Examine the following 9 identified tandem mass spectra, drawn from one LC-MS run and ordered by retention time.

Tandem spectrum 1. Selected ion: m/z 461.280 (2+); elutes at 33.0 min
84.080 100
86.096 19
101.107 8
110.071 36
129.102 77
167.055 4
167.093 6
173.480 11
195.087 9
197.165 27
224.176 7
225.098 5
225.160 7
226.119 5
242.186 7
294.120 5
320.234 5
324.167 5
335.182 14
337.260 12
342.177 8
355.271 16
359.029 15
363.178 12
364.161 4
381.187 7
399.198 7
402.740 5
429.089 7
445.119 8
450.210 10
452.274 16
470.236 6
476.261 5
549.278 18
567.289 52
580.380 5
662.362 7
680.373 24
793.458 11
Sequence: KLLPAGHSV
Est. probability: 99%
Theoretical neutral mass: 920.5444 Da
Cleavages seen: 7 of 8
Taxon: Homo sapiens
Order taken from the database: H7-S8
Assignments: 84.080 = K-NH3 immonium; 567.289 = y6; 110.071 = H immonium; 680.373 = y7; 86.096 = L/I immonium; 549.278 = y6-H2O; 452.274 = prec-H2O²⁺; 355.271 = b3; 337.260 = b3-H2O; 363.178 = int(PAGH); 793.458 = y8; 450.210 = int(PAGHS); 195.087 = int(GH); 342.177 = y3; 101.107 = a1; 399.198 = y4; 224.176 = b2-H2O; 242.186 = b2; 381.187 = y4-H2O; 662.362 = y7-H2O; 225.160 = b2-NH3; 167.093 = int(GH-CO); 470.236 = y5; 402.740 = b8²⁺; 324.167 = y3-H2O; 226.119 = int(PAG); 580.380 = b6; 225.098 = int(HS)

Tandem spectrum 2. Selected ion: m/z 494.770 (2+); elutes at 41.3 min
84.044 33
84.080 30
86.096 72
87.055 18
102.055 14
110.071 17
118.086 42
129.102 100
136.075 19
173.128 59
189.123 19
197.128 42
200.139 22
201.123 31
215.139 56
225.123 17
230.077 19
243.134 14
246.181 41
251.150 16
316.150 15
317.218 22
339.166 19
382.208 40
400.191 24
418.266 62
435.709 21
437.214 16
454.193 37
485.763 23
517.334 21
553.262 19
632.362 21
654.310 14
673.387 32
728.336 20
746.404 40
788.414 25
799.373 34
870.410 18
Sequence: ELNDVTAKV
Est. probability: 99%
Theoretical neutral mass: 987.5237 Da
Cleavages seen: 7 of 8
Taxon: Homo sapiens
Order taken from the database: E1-L2
Assignments: 86.096 = L/I immonium; 418.266 = y4; 215.139 = a2; 118.086 = y1; 246.181 = y2; 746.404 = y7; 454.193 = b4-H2O; 84.044 = E-H2O immonium; 201.123 = y4-NH3²⁺; 84.080 = K-NH3 immonium; 485.763 = prec-H2O²⁺; 317.218 = y3; 200.139 = int(AK); 632.362 = y6; 517.334 = y5; 339.166 = b3-H2O; 553.262 = b5-H2O; 230.077 = int(ND); 87.055 = N immonium; 225.123 = b2-H2O; 316.150 = int(DVT); 654.310 = b6-H2O; 102.055 = a1; 243.134 = b2
Probable co-eluting peptide: HLGEYQAAV, charge 2, m/z 494.25; its peaks: 189.123 = y2; 251.150 = b2; 437.214 = b4; 728.336 = b6; 799.373 = b7; 870.410 = b8

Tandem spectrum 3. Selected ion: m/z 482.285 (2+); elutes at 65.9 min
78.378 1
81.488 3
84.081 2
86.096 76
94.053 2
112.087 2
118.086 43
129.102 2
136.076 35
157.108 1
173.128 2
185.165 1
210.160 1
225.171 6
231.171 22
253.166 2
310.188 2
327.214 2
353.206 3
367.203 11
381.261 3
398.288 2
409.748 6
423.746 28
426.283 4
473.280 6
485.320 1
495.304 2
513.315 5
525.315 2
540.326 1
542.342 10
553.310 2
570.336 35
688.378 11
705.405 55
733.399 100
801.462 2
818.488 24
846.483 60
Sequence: RLGVSGYLV
Est. probability: 99%
Theoretical neutral mass: 962.5549 Da
Cleavages seen: 6 of 8
Taxon: Homo sapiens
Order taken from the database: R1-G3
Assignments: 733.399 = b7; 86.096 = L/I immonium; 846.483 = b8; 705.405 = a7; 118.086 = y1; 136.076 = Y immonium; 570.336 = b6; 423.746 = b8²⁺; 818.488 = a8; 231.171 = y2; 367.203 = b7²⁺; 542.342 = a6; 473.280 = prec-H2O²⁺; 513.315 = b5; 426.283 = b4; 253.166 = b2-NH3; 398.288 = a4; 553.310 = b6-NH3; 112.087 = R-NH3 immonium; 495.304 = b5-H2O; 310.188 = b3-NH3; 327.214 = b3; 485.320 = a5

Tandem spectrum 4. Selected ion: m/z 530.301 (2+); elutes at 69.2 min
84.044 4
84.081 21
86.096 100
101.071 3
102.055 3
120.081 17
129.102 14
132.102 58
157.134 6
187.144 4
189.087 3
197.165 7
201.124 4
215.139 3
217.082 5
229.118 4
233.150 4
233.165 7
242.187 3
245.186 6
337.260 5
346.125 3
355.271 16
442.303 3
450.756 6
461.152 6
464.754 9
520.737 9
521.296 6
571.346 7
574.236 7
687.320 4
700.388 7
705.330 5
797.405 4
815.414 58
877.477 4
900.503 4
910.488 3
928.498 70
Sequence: KLISEEDLL
Est. probability: 99%
Theoretical neutral mass: 1058.5859 Da
Cleavages seen: 7 of 8
Taxon: Homo sapiens
Order taken from the database: K1-L2
Assignments: 86.096 = L/I immonium; 928.498 = b8; 132.102 = y1; 815.414 = b7; 84.081 = K-NH3 immonium; 355.271 = b3; 464.754 = b8²⁺; 571.346 = b5; 700.388 = b6; 245.186 = y2; 461.152 = int(SEED); 521.296 = prec-H2O²⁺; 217.082 = int(SE); 705.330 = y6; 337.260 = b3-H2O; 900.503 = a8; 84.044 = E-H2O immonium; 687.320 = y6-H2O; 201.124 = int(IS); 229.118 = int(DL); 797.405 = b7-H2O; 242.187 = b2; 910.488 = b8-H2O; 442.303 = b4; 102.055 = E immonium; 346.125 = int(SEE); 189.087 = int(SE-CO)

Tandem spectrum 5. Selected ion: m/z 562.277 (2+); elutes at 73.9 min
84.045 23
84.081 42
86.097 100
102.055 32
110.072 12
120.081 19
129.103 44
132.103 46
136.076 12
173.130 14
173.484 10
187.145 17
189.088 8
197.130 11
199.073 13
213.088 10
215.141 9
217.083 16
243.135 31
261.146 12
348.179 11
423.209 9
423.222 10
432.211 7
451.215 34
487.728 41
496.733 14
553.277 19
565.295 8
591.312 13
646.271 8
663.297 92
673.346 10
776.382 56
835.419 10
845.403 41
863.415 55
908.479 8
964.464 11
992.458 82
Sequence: RMYPDLSEL
Est. probability: 99%
Theoretical neutral mass: 1122.5379 Da
Cleavages seen: 5 of 8
Taxon: Homo sapiens
Order taken from the database: R1-Y3, P4-D5
Assignments: 86.097 = L/I immonium; 663.297 = b5; 992.458 = b8; 776.382 = b6; 863.415 = b7; 132.103 = y1; 845.403 = b7-H2O; 487.728 = b8-H2O²⁺; 451.215 = b3; 102.055 = E immonium; 243.135 = y2-H2O; 84.045 = E-H2O immonium; 553.277 = prec-H2O²⁺; 217.083 = int(SE); 496.733 = b8²⁺; 199.073 = int(SE-H2O); 261.146 = y2; 136.076 = Y immonium; 964.464 = a8; 348.179 = y3; 423.222 = a3; 213.088 = int(PD); 673.346 = y6; 835.419 = a7; 423.209 = b7-H2O²⁺; 189.088 = int(SE-CO); 646.271 = b5-NH3; 432.211 = b7²⁺

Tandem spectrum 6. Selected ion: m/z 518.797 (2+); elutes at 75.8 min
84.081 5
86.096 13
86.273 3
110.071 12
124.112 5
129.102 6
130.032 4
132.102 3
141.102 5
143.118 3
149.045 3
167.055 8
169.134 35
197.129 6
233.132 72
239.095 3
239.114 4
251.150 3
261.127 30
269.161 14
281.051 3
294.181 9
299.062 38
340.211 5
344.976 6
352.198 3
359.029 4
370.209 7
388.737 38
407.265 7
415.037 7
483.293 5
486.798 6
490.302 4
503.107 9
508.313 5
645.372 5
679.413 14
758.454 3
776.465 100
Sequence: M[+15.9949]LPPVLTHL
Est. probability: 99%
Theoretical neutral mass: 1035.5787 Da
Cleavages seen: 6 of 8
Taxon: Homo sapiens
Order taken from the database: M1-L2, P4-V5
Assignments: 776.465 = y7; 233.132 = a2; 388.737 = y7²⁺; 261.127 = b2; 679.413 = y6; 269.161 = y2; 86.096 = L/I immonium; 110.071 = H immonium; 294.181 = b3-CH4SO; 407.265 = int(LPPV); 370.209 = y3; 197.129 = b2-CH4SO; 486.798 = prec-CH4SO²⁺; 508.313 = int(PPVLT); 340.211 = y6²⁺; 483.293 = y4; 645.372 = int(PPVLTH); 239.114 = int(TH); 490.302 = b5-CH4SO; 758.454 = y7-H2O; 251.150 = y2-H2O; 352.198 = y3-H2O; 132.102 = y1

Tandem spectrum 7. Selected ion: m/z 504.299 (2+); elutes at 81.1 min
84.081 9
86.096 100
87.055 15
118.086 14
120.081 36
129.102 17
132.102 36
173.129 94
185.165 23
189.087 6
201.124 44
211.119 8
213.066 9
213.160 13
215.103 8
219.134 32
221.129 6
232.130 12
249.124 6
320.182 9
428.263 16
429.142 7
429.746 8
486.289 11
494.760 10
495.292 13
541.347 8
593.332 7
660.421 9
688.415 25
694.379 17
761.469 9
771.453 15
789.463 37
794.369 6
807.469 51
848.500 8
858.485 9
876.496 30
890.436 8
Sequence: SLARIFTSI
Est. probability: 99%
Theoretical neutral mass: 1006.5811 Da
Cleavages seen: 6 of 8
Taxon: Homo sapiens
Order taken from the database: S1-L2, A3-R4
Assignments: 86.096 = L/I immonium; 173.129 = a2; 807.469 = y7; 201.124 = b2; 789.463 = b7; 132.102 = y1; 120.081 = F immonium; 219.134 = y2; 876.496 = b8; 688.415 = b6; 428.263 = b4; 771.453 = b7-H2O; 495.292 = prec-H2O²⁺; 320.182 = y3; 858.485 = b8-H2O; 761.469 = a7; 660.421 = a6; 429.746 = b8-H2O²⁺; 541.347 = b5; 848.500 = a8; 221.129 = int(FT-CO); 249.124 = int(FT); 189.087 = int(TS)

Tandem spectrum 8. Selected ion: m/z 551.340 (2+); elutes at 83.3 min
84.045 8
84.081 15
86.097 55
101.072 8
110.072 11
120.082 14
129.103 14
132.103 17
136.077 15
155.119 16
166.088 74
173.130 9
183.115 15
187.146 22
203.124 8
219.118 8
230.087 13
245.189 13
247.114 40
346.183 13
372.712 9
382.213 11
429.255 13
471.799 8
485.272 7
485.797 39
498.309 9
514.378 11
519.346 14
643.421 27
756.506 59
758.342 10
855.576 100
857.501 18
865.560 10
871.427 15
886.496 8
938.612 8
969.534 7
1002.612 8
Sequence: VM[+15.9949]VLERILL
Est. probability: 99%
Theoretical neutral mass: 1100.6628 Da
Cleavages seen: 8 of 8
Taxon: Homo sapiens
Order taken from the database: none
Assignments: 855.576 = y7; 756.506 = y6; 86.097 = L/I immonium; 247.114 = b2; 485.797 = b8²⁺; 643.421 = y5; 857.501 = b7; 132.103 = y1; 183.115 = b2-CH4SO; 519.346 = prec-CH4SO²⁺; 346.183 = b3; 429.255 = b7²⁺; 245.189 = y2; 514.378 = y4; 372.712 = b6²⁺; 498.309 = int(VLER); 938.612 = y8-CH4SO; 1002.612 = y8; 84.045 = E-H2O immonium; 219.118 = a2

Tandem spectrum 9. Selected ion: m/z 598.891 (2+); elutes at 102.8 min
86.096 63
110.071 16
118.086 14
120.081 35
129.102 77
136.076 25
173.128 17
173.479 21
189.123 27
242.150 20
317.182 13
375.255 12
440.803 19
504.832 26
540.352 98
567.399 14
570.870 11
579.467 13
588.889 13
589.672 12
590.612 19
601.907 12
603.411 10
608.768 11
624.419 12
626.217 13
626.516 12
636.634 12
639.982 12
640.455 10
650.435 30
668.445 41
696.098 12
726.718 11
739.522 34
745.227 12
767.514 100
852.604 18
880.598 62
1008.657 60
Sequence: RLLLATVLQAV
Est. probability: 99%
Theoretical neutral mass: 1195.7652 Da
Cleavages seen: 6 of 10
Taxon: Homo sapiens
Order taken from the database: R1-A5
Assignments: 767.514 = b7; 540.352 = b10²⁺; 86.096 = L/I immonium; 880.598 = b8; 1008.657 = b9; 668.445 = b6; 739.522 = a7; 650.435 = b6-H2O; 189.123 = y2; 504.832 = b9²⁺; 242.150 = int(LQ); 440.803 = b8²⁺; 852.604 = a8; 567.399 = b5; 118.086 = y1; 317.182 = y3; 375.255 = b7-H2O²⁺; 640.455 = a6

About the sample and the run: Taxon: Homo sapiens. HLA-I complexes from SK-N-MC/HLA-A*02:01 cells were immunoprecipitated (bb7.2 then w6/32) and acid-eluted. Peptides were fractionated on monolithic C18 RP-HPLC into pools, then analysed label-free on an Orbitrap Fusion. Experimental condition: run type: fraction series; strain: SK-N-MC expressing HLA-A*02:01; material: cells; health: Ewing sarcoma; treatment: interferon gamma; dose: 100 IU/mL; time: 24 h; extract: HLA class I peptides (bb7.2 immunoprecipitation); fraction: 3. The peptides went into the measurement without being digested by a protease. For these measurements the instrument was Orbitrap Fusion and fragmentation was done by HCD.